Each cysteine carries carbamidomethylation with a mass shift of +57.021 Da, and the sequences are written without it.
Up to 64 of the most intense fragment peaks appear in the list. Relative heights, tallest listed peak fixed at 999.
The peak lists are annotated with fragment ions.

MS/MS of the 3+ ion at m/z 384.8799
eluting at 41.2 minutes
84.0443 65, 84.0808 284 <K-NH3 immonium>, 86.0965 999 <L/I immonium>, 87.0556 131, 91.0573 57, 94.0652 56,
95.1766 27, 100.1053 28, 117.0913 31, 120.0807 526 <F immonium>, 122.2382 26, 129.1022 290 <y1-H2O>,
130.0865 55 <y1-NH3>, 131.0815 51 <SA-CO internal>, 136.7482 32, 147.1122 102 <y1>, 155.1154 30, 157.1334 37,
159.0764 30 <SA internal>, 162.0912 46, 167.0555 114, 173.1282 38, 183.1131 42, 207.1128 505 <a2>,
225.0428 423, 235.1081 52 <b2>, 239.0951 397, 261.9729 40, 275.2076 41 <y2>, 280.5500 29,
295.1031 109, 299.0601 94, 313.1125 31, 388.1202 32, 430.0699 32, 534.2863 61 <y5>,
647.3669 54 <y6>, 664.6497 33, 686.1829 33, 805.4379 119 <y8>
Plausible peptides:
1. SFLSALSGDKK: firm, 99%
Modifications: none | Monoisotopic mass: 1151.6186 Da | Precursor error: -0.7 ppm | Bonds covered: 6 of 10 | Protein: Chaperone protein HtpG (htpG, Q9ZMM2) | Location: 103-113 | Residues the ladder does not order: S1-F2, S4-A5, S7-D9

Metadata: Sample conditions: organism: Helicobacter pylori. Protease for the digest: trypsin.